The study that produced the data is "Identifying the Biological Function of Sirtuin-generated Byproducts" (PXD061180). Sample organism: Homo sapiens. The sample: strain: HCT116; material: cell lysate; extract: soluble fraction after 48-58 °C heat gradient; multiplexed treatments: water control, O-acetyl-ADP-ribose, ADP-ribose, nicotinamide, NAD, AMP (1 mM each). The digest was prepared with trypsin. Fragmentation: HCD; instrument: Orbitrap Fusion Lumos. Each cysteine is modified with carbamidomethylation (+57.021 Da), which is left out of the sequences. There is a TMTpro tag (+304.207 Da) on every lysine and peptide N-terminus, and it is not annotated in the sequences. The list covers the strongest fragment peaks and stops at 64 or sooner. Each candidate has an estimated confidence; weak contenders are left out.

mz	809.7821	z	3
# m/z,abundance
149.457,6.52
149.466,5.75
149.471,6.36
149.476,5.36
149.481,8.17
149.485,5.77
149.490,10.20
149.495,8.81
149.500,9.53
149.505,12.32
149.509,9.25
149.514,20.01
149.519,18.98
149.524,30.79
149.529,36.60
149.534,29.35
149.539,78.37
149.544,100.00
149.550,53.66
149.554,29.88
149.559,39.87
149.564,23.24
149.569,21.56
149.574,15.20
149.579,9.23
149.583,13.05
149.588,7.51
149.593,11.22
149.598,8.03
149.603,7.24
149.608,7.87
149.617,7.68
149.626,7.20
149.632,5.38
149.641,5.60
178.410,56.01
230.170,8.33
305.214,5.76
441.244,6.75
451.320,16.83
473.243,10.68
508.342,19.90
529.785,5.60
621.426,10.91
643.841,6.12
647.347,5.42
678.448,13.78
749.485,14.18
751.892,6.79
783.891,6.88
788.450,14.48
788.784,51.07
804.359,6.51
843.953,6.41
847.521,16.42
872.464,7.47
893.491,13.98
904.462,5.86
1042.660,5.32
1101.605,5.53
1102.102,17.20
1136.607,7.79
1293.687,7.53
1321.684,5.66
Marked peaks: [(451.32, "y1"), (508.34, "y2"), (621.43, "y3"), (678.45, "y4"), (749.49, "y5"), (1321.68, "b9"), (1042.66, "y8-CH4SO"), (1293.69, "a9"), (788.45, "precursor-CH4SO+++"), (305.21, "cleaved tag")]
Proposed sequence: NFRPGTENTPM(ox)IAGLGK
P(correct): 0.90
PTMs: oxidation on M11
Molecular formula: C94[13C]14H177N25[15N]4O31S
Calculated mass: 2426.3237 Da
Mass error: +0.3 ppm
Share of listed intensity explained: 11%
Bond coverage: 6 of 16
Protein's organism: Homo sapiens
Measured neutral mass: 2426.324 Da